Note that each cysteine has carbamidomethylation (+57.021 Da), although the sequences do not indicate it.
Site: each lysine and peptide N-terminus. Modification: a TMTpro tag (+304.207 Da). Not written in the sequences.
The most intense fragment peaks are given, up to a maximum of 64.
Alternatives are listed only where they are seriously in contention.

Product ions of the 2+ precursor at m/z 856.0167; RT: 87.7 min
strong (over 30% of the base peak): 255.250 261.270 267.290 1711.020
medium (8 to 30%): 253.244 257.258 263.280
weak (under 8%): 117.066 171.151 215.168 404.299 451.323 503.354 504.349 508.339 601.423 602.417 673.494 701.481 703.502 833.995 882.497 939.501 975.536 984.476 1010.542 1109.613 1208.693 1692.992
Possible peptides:
* VVVVAGETGSGK, strong
Modified residues: only the fixed ones
Error: +0.9 ppm
Backbone bonds with an ion: 7 of 11
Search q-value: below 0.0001
Protein: ATP-dependent RNA helicase DHX29 (DHX29, A0A061IH80)
Position in protein: 589-600
Organism: Cricetulus griseus
Neutral mass: 1710.019 Da
Residues whose order the peaks leave open: V1-V2, E7-S10
Annotated peaks: 451.323 -> y1 | 503.354 -> b2 | 508.339 -> y2 | 602.417 -> b3 | 673.494 -> a4 | 701.481 -> b4 | 882.497 -> y6 | 939.501 -> y7 | 1010.542 -> y8 | 1109.613 -> y9 | 1208.693 -> y10 | 1711.020 -> precursor

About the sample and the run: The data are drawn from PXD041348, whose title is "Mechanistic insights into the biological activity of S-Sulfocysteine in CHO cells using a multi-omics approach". Organism of origin: Cricetulus griseus. Experimental condition: run type: fraction series; strain: CHO-K1 GS; material: cells; extract: tryptic peptides, high pH reversed-phase fraction; fraction: fraction 3. The proteins underwent trypsin digestion. MS instrument: timsTOF Pro.